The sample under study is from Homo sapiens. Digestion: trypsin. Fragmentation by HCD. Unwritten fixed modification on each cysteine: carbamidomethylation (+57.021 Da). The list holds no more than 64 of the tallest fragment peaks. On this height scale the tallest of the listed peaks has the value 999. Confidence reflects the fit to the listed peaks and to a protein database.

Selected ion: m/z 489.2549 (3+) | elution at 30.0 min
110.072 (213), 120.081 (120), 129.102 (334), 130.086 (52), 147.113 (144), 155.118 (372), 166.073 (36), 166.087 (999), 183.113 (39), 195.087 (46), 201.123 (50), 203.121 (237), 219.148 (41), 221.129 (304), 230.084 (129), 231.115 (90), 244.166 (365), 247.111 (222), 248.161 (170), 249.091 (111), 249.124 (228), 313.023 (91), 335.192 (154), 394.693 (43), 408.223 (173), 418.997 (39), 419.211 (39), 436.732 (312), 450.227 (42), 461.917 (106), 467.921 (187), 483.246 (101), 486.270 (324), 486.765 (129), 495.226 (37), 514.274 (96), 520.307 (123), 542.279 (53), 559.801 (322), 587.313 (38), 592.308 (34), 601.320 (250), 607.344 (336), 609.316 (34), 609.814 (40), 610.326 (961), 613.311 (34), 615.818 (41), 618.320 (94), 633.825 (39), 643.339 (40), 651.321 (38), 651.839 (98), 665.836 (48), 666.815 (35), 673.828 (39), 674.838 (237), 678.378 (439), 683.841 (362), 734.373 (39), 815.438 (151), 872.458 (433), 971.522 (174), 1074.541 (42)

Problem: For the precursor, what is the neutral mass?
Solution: 1464.743 Da, calculated as (m/z − 1.00728) × 3.

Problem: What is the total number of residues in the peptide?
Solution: The peptide is 14 residues long.

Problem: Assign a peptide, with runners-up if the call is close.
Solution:
1) VM(+15.99)TFVGHASGKSTK - 99%

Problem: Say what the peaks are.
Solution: 110.072 -> Imm-H | 120.081 -> Imm-F | 129.102 -> y1-H2O+ | 130.086 -> y1-NH3+ | 147.113 -> y1+ | 183.113 -> b2-CH4SO+ | 195.087 -> int(GH) | 221.129 -> int(TF-CO) | 231.115 -> int(TF-H2O) | 247.111 -> b2+ | 248.161 -> y2+ | 249.091 -> int(M(+15.99)T) | 249.124 -> int(TF) | 335.192 -> y3+ | 394.693 -> b7++ | 408.223 -> y8++ | 436.732 -> y9++ | 467.921 -> prec-CH4SO+++ | 483.246 -> prec-H2O+++ | 486.270 -> y10++ | 495.226 -> b4+ | 520.307 -> y5+ | 559.801 -> y11++ | 601.320 -> y12-H2O++ | 607.344 -> y6+ | 610.326 -> y12++ | 651.321 -> b6+ | 674.838 -> y13-H2O++ | 678.378 -> y7+ | 683.841 -> y13++ | 815.438 -> y8+ | 872.458 -> y9+ | 971.522 -> y10+

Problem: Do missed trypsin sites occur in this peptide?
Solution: Missed after K11; count 1.

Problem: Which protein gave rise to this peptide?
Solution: Fanconi anemia group M protein (FANCM, Q8IYD8), residues 505 to 518.

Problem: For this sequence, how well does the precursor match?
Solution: The error is +2.3 ppm, given a calculated m/z of 489.2538.